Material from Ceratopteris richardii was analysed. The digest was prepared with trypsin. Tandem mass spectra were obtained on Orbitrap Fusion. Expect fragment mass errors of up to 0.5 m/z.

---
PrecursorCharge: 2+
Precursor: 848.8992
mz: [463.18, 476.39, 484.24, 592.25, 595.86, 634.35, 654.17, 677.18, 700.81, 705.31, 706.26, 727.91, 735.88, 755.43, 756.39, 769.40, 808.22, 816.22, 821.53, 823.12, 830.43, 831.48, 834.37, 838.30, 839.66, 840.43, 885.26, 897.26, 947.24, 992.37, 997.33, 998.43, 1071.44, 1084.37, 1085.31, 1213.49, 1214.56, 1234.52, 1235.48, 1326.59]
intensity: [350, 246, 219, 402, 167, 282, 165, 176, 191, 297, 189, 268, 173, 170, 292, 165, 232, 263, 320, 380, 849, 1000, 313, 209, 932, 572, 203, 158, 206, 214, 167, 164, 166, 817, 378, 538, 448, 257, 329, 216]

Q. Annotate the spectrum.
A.
y5 463.18
y6 +E 592.25
y7 +I 705.31
y8 +E 834.37
y9 +Y 997.33
y10 +S 1084.37
y11 +E 1213.49
y12 +L 1326.59
y13^2 +Q 727.91
b4 484.24
b8 992.37
b10 +IE 1234.52
precursor-18^2 839.66
y10 13C 1085.31
y11 13C 1214.56

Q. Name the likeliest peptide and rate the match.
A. {"LEQLESYEIEGGDSK": "99%"}

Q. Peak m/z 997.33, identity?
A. m/z 997.33: y9, the last 9 residues (YEIEGGDSK), charge 1+.

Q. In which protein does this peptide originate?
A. F-ATPase gamma subunit (KP509_04G095200, A0A8T2UZC2), residues 238 to 252.